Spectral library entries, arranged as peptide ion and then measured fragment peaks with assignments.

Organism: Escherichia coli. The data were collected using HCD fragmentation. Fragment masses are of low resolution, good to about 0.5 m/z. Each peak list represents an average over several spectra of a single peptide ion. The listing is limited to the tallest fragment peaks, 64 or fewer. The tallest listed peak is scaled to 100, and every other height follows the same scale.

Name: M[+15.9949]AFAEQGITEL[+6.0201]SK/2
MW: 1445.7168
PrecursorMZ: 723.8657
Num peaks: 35
219.13 63 b2
302.13 29
338.20 11 a3
366.18 72 b3
373.22 8
383.23 9
437.23 10 b4
655.52 20
691.81 11
696.46 13 y6
729.40 11
753.50 42 y7
754.50 16 y7 isotope
791.45 18
802.46 14
863.52 7 y8-H2O
864.50 34 b8
903.47 24
941.47 12
942.44 20
943.48 10
974.55 19
992.56 13 y9-H2O
1006.60 7
1010.62 51 y9
1011.61 15 y9 isotope
1063.57 9 y10-H2O
1076.63 15 b10-H2O
1081.65 100 y10
1082.59 32 y10 isotope
1144.62 16
1228.68 51 y11
1229.64 18 y11 isotope
1299.76 12 y12
1309.78 14
How sure: 0.99

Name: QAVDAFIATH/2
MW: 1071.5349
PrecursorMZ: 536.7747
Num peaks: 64
200.21 11 b2
215.17 18
217.21 13
239.19 15 y2-H2O
245.16 10
251.19 22
254.17 14
257.15 47 y2
266.20 32
282.10 20 b3-NH3
286.27 11
290.24 11
299.20 13 b3
328.22 48 y3
334.11 14
351.09 12
360.22 10
396.20 18 b4-H2O
397.19 34 b4-NH3
433.51 12
441.32 33 y4
447.28 12
462.85 37
467.25 16 b5-H2O
468.23 25 b5-NH3
471.32 13
492.47 12
514.50 22
518.49 18
520.28 10
527.99 100 prec-H2O++
529.04 13
571.92 54
588.41 30 y5
589.40 13 y5 isotope
601.36 18
614.38 26 b6-H2O
627.57 16
636.34 39
636.97 41
659.36 34 y6
660.39 13 y6 isotope
712.34 11
718.04 37
719.01 10
727.48 15 b7-H2O
730.31 12
774.45 51 y7
775.53 16 y7 isotope
798.48 17 b8-H2O
826.44 13
827.34 15
873.44 18 y8
874.48 13 y8 isotope
893.41 33
894.43 17
895.27 11
1006.44 24
1007.45 13
1056.35 15
1057.46 11
1141.56 11
1169.51 22
1170.47 12
How sure: 0.99

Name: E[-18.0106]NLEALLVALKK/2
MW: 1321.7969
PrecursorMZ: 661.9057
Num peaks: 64
200.23 15
201.10 28
207.12 14
226.12 12 b2
228.21 11
235.13 8
242.13 13
243.12 18
275.26 23 y2
284.17 8
294.17 17
298.08 10
311.18 53 a3
314.21 17
339.16 70 b3
340.12 14
369.30 9
388.40 15 y3
397.31 21
423.34 13
428.45 11 y8++
440.17 8 a4
451.25 19 b4-NH3
459.34 55 y4
460.48 8 y4 isotope
468.26 78 b4
469.33 17 b4 isotope
472.31 11
483.90 10
492.98 19 y9++
510.46 11
520.16 14
522.21 17 b5-NH3
539.26 72 b5
540.24 17 b5 isotope
549.44 15 y10++
558.45 50 y5
559.43 11 y5 isotope
599.38 8
618.58 9
634.41 19 b6-H2O
639.66 8
652.42 48 b6
653.35 36
671.59 90 y6
672.48 24 y6 isotope
700.67 12
765.40 16 b7
784.63 90 y7
785.60 22 y7 isotope
787.34 8
813.49 10
855.65 100 y8
856.63 34 y8 isotope
864.42 12 b8
870.60 13
871.66 8
935.12 9
966.58 10
984.66 52 y9
985.60 26 y9 isotope
1038.66 22
1095.73 49
1096.66 21
How sure: 0.99

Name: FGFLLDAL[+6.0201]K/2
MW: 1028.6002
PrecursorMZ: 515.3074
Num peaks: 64
205.13 38 b2
206.02 5
229.15 4
233.14 15
234.27 3
248.26 2 y2-H2O
261.13 5
266.21 9 y2
300.20 20
301.18 3
307.15 5
318.17 10
334.11 4 b3-H2O
337.29 22 y3
338.12 4
342.18 10
352.24 20 b3
353.23 6 b3 isotope
358.26 3
385.20 8
386.27 3
401.81 2
413.31 17 y7++
414.27 5
420.32 3
437.28 6 a4
447.19 6 b4-H2O
452.30 28 y4
453.36 4 y4 isotope
459.14 3
465.31 4 b4
481.31 4
498.36 4
504.23 3
506.79 3
526.32 7
528.40 3
532.33 5
533.33 3
546.21 3
560.34 7 b5-H2O
564.66 3
565.39 59 y5
566.36 14 y5 isotope
572.41 3
589.36 3
599.37 3
603.59 3
614.33 3
617.37 11
618.43 3
675.33 3 b6-H2O
678.51 69 y6
679.47 18 y6 isotope
686.56 2
731.34 3
762.62 3
811.46 3
825.52 53 y7
826.53 21 y7 isotope
881.86 6
882.56 100 y8
883.56 38
884.71 2
How sure: 0.99